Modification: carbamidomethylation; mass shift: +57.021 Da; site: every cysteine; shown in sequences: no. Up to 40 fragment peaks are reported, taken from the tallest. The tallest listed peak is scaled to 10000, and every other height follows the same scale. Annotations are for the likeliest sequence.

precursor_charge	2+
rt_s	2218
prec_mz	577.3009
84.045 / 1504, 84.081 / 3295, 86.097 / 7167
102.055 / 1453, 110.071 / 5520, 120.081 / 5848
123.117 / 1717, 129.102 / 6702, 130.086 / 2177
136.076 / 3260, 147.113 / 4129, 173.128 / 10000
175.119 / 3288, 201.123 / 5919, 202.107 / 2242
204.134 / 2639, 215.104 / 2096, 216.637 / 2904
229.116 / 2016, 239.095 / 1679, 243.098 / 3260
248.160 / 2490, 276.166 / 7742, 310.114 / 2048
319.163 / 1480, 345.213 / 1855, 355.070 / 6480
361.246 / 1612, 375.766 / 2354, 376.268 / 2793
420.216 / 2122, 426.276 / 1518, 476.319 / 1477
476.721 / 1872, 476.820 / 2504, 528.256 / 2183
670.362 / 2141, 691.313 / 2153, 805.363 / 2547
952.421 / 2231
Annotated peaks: none
Top hit: no confident match

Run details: The origin of the sample is Mus musculus. Experimental condition: strain: C57BL/6; material: jejunum enterocytes. Protease used: trypsin. Peptide fragmentation: HCD.